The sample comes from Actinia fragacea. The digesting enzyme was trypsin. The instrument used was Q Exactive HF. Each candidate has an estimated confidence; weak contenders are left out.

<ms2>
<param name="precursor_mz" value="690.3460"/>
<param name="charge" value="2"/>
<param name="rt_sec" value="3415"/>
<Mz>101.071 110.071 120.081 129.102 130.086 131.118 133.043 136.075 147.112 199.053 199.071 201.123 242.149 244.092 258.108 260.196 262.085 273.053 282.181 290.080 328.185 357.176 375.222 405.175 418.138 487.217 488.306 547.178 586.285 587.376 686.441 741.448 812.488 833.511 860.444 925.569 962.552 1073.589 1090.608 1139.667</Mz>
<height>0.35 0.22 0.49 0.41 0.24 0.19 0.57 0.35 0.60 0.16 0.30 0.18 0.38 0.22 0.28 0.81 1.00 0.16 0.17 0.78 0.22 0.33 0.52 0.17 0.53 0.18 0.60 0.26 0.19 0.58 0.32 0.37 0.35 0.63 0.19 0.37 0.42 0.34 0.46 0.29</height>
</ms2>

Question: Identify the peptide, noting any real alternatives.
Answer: {"C[+57.0215]EQEFVVIDLK": 0.99}

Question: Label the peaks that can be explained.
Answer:
101.071: Imm-Q
120.081: Imm-F
129.102: y1-H2O
130.086: y1-NH3
133.043: a1
147.112: y1
258.108: EQ internal
260.196: y2
262.085: a2
290.080: b2
328.185: VID internal
375.222: y3
405.175: QEF internal
418.138: b3
488.306: y4
547.178: b4
587.376: y5
686.441: y6
833.511: y7
962.552: y8
1073.589: y9-NH3
1090.608: y9

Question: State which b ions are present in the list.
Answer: b2, b3 and b4.

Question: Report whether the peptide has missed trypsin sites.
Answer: Count: 0.